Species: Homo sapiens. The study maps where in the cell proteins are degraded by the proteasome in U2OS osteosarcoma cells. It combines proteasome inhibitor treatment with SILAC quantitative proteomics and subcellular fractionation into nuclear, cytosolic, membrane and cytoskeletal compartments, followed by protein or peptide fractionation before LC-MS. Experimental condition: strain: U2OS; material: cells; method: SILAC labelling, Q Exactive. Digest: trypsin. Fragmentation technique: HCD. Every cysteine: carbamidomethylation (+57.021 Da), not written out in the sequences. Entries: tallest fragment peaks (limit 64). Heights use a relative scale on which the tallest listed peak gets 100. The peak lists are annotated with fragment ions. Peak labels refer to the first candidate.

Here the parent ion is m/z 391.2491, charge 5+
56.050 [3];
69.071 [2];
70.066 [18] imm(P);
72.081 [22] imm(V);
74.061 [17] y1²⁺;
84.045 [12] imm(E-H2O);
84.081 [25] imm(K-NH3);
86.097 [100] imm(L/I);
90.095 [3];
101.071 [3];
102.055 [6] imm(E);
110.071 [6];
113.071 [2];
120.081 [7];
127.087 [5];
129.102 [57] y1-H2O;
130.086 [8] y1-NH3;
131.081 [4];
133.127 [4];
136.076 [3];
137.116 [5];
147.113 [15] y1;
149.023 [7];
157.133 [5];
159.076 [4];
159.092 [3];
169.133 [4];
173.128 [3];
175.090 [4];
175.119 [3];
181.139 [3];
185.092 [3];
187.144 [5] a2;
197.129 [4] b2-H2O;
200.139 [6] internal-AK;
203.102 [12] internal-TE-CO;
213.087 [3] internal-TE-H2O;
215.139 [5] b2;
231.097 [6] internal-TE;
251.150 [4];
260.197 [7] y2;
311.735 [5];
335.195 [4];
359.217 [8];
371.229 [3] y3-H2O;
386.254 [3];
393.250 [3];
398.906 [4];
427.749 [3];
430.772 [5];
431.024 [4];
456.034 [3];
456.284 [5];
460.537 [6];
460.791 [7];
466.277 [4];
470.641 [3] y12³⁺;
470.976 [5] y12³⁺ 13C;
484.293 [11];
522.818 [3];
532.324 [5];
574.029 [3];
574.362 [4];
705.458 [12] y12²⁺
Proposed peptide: LTEAKPVDKVKLIKEIK
Confidence in the match: 90%
Could also be: n/a
PTMs: none
Molecular formula: C90H162N22O25
Theoretical neutral mass: 1951.2081 Da
Explained intensity: 66%
Bond coverage: 4 of 16
Protein: Large ribosomal subunit protein bL12m (MRPL12, P52815)
Position in protein: 134-150
Stretches of unproven order: L1-T2, E3-K5, P6-E15